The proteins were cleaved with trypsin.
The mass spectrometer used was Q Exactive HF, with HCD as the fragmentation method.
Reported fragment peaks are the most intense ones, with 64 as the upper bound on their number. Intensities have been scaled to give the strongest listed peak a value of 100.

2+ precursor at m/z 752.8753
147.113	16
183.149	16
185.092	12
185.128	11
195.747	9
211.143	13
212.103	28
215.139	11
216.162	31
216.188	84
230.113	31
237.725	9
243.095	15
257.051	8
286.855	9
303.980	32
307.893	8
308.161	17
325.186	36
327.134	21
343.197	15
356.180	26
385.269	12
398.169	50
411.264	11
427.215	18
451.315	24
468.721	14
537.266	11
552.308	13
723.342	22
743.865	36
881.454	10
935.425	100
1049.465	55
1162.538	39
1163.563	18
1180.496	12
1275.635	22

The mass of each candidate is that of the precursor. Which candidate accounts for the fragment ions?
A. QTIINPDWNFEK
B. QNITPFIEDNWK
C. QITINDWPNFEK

Candidate A: QTIINPDWNFEK. How many b and y ions match? 8 for A, 1 for B and 6 for C.

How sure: 99%
Fragment assignments:
mz,ion
147.113,y1+
537.266,y4+
723.342,y5+
935.425,y7+
1049.465,y8+
1275.635,y10+
230.113,b2+
343.197,b3+
212.103,b2-H2O+
325.186,b3-H2O+
552.308,b5-H2O+
743.865,parent-H2O++
215.139,internal-TI